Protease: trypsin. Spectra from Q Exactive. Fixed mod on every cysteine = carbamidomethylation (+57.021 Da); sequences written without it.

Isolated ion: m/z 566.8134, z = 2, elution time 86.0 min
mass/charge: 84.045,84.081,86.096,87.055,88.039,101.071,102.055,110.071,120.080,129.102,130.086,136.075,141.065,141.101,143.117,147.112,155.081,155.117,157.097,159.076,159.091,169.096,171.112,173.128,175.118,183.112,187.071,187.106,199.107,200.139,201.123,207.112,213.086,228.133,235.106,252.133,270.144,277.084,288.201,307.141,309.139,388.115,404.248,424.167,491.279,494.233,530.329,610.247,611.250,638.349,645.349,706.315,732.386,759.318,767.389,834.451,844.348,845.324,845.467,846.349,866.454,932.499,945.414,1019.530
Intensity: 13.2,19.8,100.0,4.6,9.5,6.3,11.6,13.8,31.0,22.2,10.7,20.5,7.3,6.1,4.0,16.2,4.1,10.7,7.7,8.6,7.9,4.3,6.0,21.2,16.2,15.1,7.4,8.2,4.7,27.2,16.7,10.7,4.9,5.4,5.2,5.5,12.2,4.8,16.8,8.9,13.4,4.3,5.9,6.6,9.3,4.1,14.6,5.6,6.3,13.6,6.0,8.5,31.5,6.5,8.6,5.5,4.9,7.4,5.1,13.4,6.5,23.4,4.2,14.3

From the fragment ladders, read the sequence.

Charge 2+ and m/z 566.8134 put the neutral mass of the precursor at 1131.612 Da.

Here is the y series, read from the C-terminus and starting from water plus a proton (19.018):
y1 175.118: +156.100 = R
y2 288.201: +113.083 = L/I
y4 530.329: +242.128 = possibly E + L/I, or K + N
y5 645.349: +115.020 = D
y6 732.386: +87.037 = S
y7 845.467: +113.081 = L/I
y8 932.499: +87.032 = S
y9 1019.530: +87.031 = S
The last y ion falls 113.09 short of MH+, which corresponds to L/I

Sequence with mass gaps: LSSLSD(242.128 Da)LR. Read L as L or I.

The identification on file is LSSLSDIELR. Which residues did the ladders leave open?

IE accounts for the 242.128 gap (calc. 242.127).
The peptide's calculated mass is 1131.614 Da.

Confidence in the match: 99%
Fragment matches: immonium E-H2O at 84.045 | immonium L/I at 86.096 | immonium D at 88.039 | immonium E at 102.055 | a2+ at 173.128 | y1+ at 175.118 | b2-H2O+ at 183.112 | b2+ at 201.123 | b3-H2O+ at 270.144 | y2+ at 288.201 | y4+ at 530.329 | y5+ at 645.349 | y6+ at 732.386 | y7+ at 845.467 | y8+ at 932.499 | y9+ at 1019.530